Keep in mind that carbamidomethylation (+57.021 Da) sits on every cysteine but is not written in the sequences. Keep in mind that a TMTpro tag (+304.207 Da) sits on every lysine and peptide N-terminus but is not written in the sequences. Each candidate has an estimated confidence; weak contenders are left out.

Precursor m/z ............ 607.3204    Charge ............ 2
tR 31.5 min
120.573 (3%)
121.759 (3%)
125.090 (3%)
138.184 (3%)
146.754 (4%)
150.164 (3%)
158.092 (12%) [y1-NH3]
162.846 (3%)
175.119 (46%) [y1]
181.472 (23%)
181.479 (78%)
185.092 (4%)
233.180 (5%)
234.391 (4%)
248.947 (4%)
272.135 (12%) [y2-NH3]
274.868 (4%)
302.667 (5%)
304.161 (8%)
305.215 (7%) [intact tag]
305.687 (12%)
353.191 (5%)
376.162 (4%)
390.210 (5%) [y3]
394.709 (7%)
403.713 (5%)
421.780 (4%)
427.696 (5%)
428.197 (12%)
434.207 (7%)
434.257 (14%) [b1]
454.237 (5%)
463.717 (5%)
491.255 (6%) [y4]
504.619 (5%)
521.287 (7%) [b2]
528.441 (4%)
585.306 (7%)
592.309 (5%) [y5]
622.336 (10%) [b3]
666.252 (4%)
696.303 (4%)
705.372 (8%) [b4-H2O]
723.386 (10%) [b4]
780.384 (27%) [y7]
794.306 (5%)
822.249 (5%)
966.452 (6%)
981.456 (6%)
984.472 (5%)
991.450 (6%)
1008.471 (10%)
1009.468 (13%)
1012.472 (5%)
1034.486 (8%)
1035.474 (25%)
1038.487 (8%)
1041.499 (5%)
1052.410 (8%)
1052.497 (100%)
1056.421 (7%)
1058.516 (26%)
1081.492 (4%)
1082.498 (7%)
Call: ESTTTTNR
ID confidence: confident, 99%
Modifications: only the fixed ones
Intensity explained: 25%
Backbone bonds with an ion: 6 of 7
Source protein: MSL complex subunit 3 (Msl3, Q9WVG9)
Location: 300-307
Organism: Mus musculus
Measured neutral mass: 1212.626 Da
Order not fixed by the main ion series: T6-N7

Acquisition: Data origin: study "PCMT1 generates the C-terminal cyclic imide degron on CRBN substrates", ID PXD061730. The study's record names Homo sapiens and Mus musculus. The study tests whether the enzyme PCMT1 forms the C-terminal cyclic imide degron recognised by cereblon (CRBN), and how PCMT1 and CRBN regulate substrates such as GLUL and PPA1. The deposited runs are high-pH fractions of one TMT-multiplexed proteome of hippocampus from wild-type and Crbn knockout mice, with 4 mice per genotype. Sample conditions: run type: fraction series; material: hippocampus; tmt channels: wild type and Crbn knockout mice (4 each); fraction: 4. Digestion was done with trypsin. Recorded with HCD fragmentation (instrument: Orbitrap Eclipse).